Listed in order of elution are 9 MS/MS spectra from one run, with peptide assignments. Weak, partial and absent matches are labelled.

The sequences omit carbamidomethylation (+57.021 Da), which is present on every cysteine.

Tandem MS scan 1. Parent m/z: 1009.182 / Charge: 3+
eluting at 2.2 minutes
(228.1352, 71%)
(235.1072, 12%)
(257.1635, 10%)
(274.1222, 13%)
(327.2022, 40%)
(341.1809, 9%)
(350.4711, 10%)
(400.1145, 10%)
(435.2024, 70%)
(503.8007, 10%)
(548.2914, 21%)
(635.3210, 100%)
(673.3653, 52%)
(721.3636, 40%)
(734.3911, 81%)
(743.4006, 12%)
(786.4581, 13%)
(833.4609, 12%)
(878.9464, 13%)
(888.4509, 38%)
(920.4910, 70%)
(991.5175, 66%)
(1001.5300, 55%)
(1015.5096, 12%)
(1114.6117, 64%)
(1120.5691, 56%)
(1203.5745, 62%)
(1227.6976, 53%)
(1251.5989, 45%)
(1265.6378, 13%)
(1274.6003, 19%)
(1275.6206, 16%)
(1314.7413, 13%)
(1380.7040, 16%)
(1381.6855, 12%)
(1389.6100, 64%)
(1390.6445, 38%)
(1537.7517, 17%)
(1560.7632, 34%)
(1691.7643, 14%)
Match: KMTGLEEVLLLSSSGTGAMEASVVSLCQK
Certainty: 0.99
PTMs: only the fixed ones; Molecular formula: C127H221N33O45S3; Explained intensity: 58%
Labelled peaks: [(257.16, "y2-H2O"), (274.12, "internal LC"), (435.20, "y3"), (548.29, "y4"), (635.32, "y5"), (734.39, "y6"), (833.46, "y7"), (878.95, "b18-H2O 2+"), (888.45, "b8"), (920.49, "y8"), (991.52, "y9"), (1001.53, "b9"), (1114.61, "b10"), (1120.57, "y10"), (1227.70, "b11"), (1251.60, "y11"), (1314.74, "b12"), (1537.75, "y15")]

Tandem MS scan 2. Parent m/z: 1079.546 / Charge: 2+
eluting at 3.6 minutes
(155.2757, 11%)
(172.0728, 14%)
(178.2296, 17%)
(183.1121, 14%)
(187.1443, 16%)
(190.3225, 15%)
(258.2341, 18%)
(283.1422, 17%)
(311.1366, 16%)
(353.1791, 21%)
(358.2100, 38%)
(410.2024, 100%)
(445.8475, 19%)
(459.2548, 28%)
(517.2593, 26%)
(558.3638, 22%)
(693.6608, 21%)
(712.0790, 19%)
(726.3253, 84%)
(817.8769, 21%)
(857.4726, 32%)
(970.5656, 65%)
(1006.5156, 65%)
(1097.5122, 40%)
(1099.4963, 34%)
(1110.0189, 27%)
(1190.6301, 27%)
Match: (pyro)-QIQGMNAELAIASLEFTPNK
Certainty: 0.90
PTMs: cyclisation to pyroglutamate on the N-terminus; Molecular formula: C95H152N24O31S; Explained intensity: 44%; Protein: Large ribosomal subunit protein uL22 (rplV, P56047); Location: 22-41; Protein's organism: Helicobacter pylori
Labelled peaks: [(353.18, "b3"), (358.21, "y3"), (410.20, "b4"), (459.25, "y4"), (726.33, "b7"), (1006.52, "y9"), (1190.63, "y11")]

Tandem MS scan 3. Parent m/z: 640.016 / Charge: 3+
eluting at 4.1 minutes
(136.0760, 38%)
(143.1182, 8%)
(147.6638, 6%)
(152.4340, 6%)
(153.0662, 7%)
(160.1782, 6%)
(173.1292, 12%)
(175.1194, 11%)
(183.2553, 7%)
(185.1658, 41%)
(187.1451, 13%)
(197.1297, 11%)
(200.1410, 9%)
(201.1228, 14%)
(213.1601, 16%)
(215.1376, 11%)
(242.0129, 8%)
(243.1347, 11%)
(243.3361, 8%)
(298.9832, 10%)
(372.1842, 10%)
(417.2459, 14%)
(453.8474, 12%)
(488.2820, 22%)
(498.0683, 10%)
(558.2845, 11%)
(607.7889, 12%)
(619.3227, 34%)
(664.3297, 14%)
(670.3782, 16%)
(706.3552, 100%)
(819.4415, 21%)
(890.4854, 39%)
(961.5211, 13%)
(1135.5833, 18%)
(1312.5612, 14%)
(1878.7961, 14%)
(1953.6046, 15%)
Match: IVSAGELISSAALSMALER
Certainty: 0.99
PTMs: none; Molecular formula: C82H144N22O28S; Explained intensity: 61%
Labelled peaks: [(173.13, "internal IS-CO"), (175.12, "y1"), (185.17, "a2"), (201.12, "internal IS"), (213.16, "b2"), (215.14, "internal EL-CO"), (243.13, "internal EL"), (417.25, "y3"), (488.28, "y4"), (619.32, "y5"), (670.38, "b7"), (706.36, "y6"), (819.44, "y7"), (890.49, "y8"), (961.52, "y9"), (1135.58, "y11")]

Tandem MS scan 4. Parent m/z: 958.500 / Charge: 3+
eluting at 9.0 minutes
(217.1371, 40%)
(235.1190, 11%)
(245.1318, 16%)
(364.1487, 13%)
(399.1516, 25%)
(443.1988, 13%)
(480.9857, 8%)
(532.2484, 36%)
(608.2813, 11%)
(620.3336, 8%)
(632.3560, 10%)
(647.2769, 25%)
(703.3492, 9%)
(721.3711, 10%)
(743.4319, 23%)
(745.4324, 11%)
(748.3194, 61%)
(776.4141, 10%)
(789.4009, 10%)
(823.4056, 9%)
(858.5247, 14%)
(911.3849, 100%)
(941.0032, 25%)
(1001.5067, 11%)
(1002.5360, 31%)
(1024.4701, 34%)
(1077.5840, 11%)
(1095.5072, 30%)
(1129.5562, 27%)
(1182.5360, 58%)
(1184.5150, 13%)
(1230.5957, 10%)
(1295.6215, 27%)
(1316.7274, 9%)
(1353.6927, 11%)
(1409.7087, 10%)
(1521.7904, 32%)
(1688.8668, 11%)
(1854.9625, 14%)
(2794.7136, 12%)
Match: MLSEFLLANPHVLLISAIYTNDNER
Certainty: 0.98
PTMs: none; Molecular formula: C129H205N33O39S; Explained intensity: 60%
Labelled peaks: [(217.14, "a2"), (235.12, "internal PH"), (245.13, "b2"), (364.15, "internal SEF"), (443.20, "b4-H2O"), (608.28, "b5"), (647.28, "y5"), (703.35, "b6-H2O"), (748.32, "y6"), (911.38, "y7"), (1001.51, "b9-H2O"), (1024.47, "y8"), (1095.51, "y9"), (1182.54, "y10"), (1295.62, "y11"), (1521.79, "y13"), (1854.96, "y16")]

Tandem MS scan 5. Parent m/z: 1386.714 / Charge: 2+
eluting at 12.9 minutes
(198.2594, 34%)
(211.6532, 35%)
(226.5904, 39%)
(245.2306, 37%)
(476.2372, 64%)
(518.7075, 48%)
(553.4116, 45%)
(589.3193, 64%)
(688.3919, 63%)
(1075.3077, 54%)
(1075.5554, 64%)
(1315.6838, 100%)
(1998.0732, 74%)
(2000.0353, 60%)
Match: AQFDSLIGNANNLVSNVNNVVLDVDK
Certainty: 0.60
Labelled peaks: [(476.24, "y4"), (589.32, "y5"), (688.39, "y6"), (1315.68, "y12")]

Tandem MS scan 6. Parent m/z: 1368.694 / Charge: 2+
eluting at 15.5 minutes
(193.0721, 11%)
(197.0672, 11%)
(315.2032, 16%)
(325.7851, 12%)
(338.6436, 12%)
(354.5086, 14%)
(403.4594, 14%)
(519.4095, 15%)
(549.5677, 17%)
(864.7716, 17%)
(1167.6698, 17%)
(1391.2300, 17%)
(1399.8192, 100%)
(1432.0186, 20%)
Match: ENIDCIEYSNVPEIYITLALAPAK
Certainty: 0.60
Labelled peaks: [(315.20, "y3"), (1399.82, "y13")]

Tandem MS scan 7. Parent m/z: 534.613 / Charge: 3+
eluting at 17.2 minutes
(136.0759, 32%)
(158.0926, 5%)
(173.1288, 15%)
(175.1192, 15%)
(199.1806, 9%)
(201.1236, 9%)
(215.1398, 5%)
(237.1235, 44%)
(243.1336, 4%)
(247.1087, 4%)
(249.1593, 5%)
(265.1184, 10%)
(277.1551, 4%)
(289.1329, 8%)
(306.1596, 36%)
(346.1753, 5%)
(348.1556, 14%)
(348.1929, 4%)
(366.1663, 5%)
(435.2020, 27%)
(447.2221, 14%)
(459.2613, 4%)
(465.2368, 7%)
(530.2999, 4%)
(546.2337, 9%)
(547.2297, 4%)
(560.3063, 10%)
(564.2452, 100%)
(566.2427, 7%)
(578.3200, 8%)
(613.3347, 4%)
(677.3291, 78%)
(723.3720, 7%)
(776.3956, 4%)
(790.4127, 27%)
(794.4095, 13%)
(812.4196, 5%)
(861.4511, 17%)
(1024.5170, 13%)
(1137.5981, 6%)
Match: TYTVIYALIEEMR
Certainty: 0.99
PTMs: none; Molecular formula: C73H116N16O22S; Explained intensity: 93%; Protein: Translation initiation factor IF-2 (infB, P55972); Location: 822-834; Protein's organism: Helicobacter pylori
Labelled peaks: [(136.08, "immonium Y"), (158.09, "y1-NH3"), (173.13, "internal TV-CO"), (175.12, "y1"), (201.12, "internal TV"), (215.14, "internal IE-CO"), (237.12, "a2"), (243.13, "internal IE"), (247.11, "b2-H2O"), (249.16, "internal IY-CO"), (265.12, "b2"), (277.16, "internal IY"), (289.13, "y2-NH3"), (306.16, "y2"), (348.16, "b3-H2O"), (348.19, "internal IYA"), (366.17, "b3"), (435.20, "y3"), (447.22, "b4-H2O"), (465.24, "b4"), (546.23, "y4-H2O"), (560.31, "b5-H2O"), (564.25, "y4"), (578.32, "b5"), (677.33, "y5"), (723.37, "b6-H2O"), (790.41, "y6"), (794.41, "b7-H2O"), (812.42, "b7"), (861.45, "y7"), (1024.52, "y8"), (1137.60, "y9")]

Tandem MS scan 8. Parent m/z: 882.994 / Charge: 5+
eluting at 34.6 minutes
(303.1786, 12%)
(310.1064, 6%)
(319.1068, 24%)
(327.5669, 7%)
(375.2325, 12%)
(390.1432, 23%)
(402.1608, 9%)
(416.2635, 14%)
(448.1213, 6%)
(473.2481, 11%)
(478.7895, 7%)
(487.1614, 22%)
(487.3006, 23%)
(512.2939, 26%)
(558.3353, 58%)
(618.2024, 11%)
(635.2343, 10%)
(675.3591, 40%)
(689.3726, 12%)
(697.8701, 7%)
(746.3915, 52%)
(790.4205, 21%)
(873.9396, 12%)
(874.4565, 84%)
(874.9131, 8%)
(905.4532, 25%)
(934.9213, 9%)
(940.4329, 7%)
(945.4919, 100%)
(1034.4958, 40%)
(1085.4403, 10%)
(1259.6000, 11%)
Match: M(ox)GNANMIDSMIHDGLWDAFNDYHMGITADNVAQAYHISR
Certainty: 0.90
PTMs: oxidation on M1; Molecular formula: C189H280N54O61S4; Explained intensity: 62%
Labelled peaks: [(319.11, "b3"), (375.23, "y3"), (390.14, "b4"), (402.16, "internal TADN"), (473.25, "y8 2+"), (487.16, "b5-NH3"), (512.29, "y4"), (618.20, "b6-NH3"), (635.23, "b6"), (675.36, "y5"), (746.39, "y6"), (873.94, "y16 2+"), (874.46, "y7"), (945.49, "y8"), (1259.60, "y33 3+")]

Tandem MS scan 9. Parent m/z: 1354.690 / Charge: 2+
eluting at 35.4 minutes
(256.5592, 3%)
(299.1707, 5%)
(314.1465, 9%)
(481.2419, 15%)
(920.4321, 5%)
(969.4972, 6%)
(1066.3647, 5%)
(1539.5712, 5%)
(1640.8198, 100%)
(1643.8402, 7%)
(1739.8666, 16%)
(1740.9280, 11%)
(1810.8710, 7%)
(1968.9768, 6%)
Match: QNAIALESAAVPLAYYLEAMGQQTR
Certainty: 0.60
Labelled peaks: [(299.17, "internal NAI"), (314.15, "b3"), (481.24, "b5-NH3"), (920.43, "y8"), (969.50, "b10"), (1640.82, "y14"), (1739.87, "y15"), (1968.98, "y18")]

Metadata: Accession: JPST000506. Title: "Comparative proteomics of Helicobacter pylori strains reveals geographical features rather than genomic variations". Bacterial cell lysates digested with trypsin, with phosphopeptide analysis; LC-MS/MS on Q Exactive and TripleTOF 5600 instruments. Conditions of this sample: organism: Helicobacter pylori. Proteolysis was carried out with trypsin.